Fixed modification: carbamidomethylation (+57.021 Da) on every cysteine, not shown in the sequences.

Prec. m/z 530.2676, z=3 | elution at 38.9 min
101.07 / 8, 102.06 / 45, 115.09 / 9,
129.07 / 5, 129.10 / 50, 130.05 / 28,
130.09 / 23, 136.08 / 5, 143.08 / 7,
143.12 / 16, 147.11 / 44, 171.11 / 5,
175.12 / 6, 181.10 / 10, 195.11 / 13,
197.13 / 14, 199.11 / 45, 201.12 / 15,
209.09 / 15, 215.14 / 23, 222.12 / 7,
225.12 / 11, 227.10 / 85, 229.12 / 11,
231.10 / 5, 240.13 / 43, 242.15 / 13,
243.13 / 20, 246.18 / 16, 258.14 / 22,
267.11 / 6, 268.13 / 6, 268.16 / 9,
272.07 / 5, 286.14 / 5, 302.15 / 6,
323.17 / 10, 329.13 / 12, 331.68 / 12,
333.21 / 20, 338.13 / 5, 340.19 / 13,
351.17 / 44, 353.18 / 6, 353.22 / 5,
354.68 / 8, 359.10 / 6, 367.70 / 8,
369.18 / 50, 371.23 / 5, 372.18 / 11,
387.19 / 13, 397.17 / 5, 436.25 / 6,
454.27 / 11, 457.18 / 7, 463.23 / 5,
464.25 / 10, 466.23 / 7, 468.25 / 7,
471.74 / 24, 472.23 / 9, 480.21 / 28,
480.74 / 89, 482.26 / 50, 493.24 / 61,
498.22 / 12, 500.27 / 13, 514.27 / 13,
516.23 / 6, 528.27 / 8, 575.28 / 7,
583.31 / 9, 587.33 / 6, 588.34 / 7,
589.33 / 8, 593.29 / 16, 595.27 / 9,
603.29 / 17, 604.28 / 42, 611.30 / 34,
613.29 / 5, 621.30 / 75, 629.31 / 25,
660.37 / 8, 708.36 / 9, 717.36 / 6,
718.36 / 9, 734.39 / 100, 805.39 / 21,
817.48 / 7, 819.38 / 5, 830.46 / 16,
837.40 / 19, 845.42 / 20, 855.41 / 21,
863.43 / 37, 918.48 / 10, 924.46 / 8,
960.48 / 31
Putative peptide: EKELEPELQCSVK
Assignment confidence: 99%
Elemental formula: C67H113N17O25S
Calculated mass: 1587.7814 Da
Mass error: -0.3 ppm
Share of listed intensity explained: 71%
Backbone bonds with an ion: 11 of 12
Precursor neutral mass: 1587.781 Da
Peaks accounted for:
y6	734.39
y8(2+)	480.74
internal EP	227.10
y5	621.30
y4	493.24
y1-H2O	129.10
b3-H2O	369.18
b4-H2O	482.26
a1	102.06
internal EP-CO	199.11
y1	147.11
b2-H2O	240.13
y5-NH3	604.28
y7	863.43
b5-H2O	611.30
y8	960.48
b5	629.31
y8-H2O(2+)	471.74
y1-NH3	130.09
internal EL-CO	215.14
b2	258.14
b7	855.41
y7-H2O	845.42
y3	333.21
internal EL	243.13
b7-H2O	837.40
y5-H2O	603.29
y10-NH3(2+)	593.29
y2	246.18
internal EP-H2O	209.09
b3	387.19
internal LQ	242.15
internal LEP	340.19
b4	500.27
internal EL-H2O	225.12
internal ELE	372.18
y8-NH3(2+)	472.23
b6-H2O	708.36
imm(Q)	101.07
y6(2+)	367.70
b6-H2O(2+)	354.68
internal PELQ	468.25
y5-H2O(2+)	302.15
y6-NH3	717.36
internal KEL-H2O	353.22
internal KEL	371.23

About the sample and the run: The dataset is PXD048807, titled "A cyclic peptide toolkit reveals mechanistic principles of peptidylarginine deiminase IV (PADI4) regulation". The sample derives from Mus musculus. Recorded for this sample: strain: E14 mouse embryonic stem cells; material: cell lysate; genotype: stable expression of human PADI4; extract: cyclic peptide pull-down. The protein sample was treated with trypsin for digestion. Acquisition: HCD on Q Exactive.